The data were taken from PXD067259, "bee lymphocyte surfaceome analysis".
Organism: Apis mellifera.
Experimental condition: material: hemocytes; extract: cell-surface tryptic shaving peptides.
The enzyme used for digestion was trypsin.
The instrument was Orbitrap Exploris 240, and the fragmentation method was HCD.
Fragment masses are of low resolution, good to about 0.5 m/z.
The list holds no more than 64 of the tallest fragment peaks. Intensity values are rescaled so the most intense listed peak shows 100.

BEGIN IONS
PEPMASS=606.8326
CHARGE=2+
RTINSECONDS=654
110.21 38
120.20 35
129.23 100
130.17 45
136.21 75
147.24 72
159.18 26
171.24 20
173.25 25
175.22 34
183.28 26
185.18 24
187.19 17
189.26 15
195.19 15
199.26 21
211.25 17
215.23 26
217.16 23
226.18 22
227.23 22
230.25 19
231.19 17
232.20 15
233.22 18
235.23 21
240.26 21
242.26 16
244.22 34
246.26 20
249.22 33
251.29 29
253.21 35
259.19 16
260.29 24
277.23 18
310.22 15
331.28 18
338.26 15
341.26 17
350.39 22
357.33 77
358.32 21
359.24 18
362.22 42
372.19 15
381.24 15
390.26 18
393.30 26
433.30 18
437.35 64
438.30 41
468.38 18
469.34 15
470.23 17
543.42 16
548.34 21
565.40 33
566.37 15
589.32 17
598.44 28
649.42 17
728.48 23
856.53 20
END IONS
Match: KQDNELQPLK (probable, 95%)
Molecular formula: C52H89N15O18; Calculated monoisotopic mass: 1211.6510 Da; Error: -0.3 ppm; Share of listed intensity explained: 24%; Protein match: SWI/SNF complex subunit SMARCC2 (LOC409501, A0A7M7M5L0); Organism: Apis mellifera
Peak assignments: 129.23 y1-H2O; 147.24 y1; 240.26 b2-NH3; 242.26 y2-H2O; 260.29 y2; 357.33 y3; 358.32 y3 isotope; 372.19 b3; 468.38 b4-H2O or y4-NH3; 728.48 b6; 856.53 b7